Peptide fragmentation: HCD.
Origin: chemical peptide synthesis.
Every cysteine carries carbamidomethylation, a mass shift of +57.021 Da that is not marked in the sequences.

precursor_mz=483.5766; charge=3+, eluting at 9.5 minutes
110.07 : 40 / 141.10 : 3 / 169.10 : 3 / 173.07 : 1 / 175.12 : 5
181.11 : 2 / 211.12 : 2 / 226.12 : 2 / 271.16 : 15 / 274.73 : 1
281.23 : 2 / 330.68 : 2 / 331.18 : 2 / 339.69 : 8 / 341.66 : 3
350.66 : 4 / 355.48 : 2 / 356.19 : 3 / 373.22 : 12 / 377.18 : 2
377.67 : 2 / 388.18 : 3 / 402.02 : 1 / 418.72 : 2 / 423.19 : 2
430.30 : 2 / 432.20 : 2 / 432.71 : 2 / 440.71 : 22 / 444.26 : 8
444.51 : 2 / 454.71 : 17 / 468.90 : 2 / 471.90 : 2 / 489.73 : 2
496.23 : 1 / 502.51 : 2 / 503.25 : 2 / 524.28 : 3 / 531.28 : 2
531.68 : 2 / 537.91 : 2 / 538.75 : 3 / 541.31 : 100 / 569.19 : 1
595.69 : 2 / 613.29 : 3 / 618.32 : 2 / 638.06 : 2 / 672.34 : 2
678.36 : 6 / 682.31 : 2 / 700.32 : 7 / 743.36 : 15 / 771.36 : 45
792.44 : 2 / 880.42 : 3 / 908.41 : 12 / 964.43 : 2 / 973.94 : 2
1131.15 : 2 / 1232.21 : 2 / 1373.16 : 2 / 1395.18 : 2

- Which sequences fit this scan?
  ARCPQSAHPAPTR (prob. 0.99)

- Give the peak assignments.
  110.07	Imm-H
141.10	int PA-CO
169.10	int PA
175.12	y1
211.12	b2-NH3
226.12	int PQ
271.16	y5²⁺
330.68	y6-H2O²⁺
331.18	y6-NH3²⁺
339.69	y6²⁺
341.66	b6-H2O²⁺
350.66	b6²⁺
356.19	y3-NH3
373.22	y3
377.18	b7-H2O²⁺
377.67	b7-NH3²⁺
388.18	b3
418.72	y8²⁺
444.26	y4
454.71	b8²⁺
524.28	y5-NH3
531.28	y10²⁺
538.75	b10²⁺
541.31	y5
613.29	b5
678.36	y6
682.31	b6-H2O
700.32	b6
743.36	a7
771.36	b7
880.42	a8
908.41	b8

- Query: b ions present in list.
  b3, b5, b6, b7, b8 and b10.

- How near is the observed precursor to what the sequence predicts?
  Theory gives m/z 483.5774; the error is then -1.6 ppm.

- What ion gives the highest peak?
  m/z 541.31 is y5: the last 5 residues (PAPTR), charge 1+.